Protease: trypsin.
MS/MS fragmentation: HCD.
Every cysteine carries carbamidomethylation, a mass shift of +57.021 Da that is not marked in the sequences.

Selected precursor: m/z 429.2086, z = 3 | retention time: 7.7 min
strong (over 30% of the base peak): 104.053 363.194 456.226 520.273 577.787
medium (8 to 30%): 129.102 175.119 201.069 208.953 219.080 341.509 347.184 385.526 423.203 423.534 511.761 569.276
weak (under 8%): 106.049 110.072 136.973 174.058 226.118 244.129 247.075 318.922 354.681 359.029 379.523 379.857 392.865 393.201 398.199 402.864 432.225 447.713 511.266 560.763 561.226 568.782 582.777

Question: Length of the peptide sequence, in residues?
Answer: Its length is 10 residues.

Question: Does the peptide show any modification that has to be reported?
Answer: Negative.

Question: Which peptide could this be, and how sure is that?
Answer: MDKGEHRQER (confidence 99%)

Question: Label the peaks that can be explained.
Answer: 175.119 y1+ | 432.225 y3+ | 363.194 y5++ | 456.226 y7++ | 520.273 y8++ | 347.184 y8+++ | 577.787 y9++ | 385.526 y9+++ | 247.075 b2+ | 354.681 y5-NH3++ | 447.713 y7-NH3++ | 511.266 y8-H2O++ | 511.761 y8-NH3++ | 568.782 y9-H2O++ | 569.276 y9-NH3++ | 219.080 a2+ | 423.203 prec-H2O+++ | 423.534 prec-NH3+++ | 244.129 int. DK | 104.053 Imm-M | 110.072 Imm-H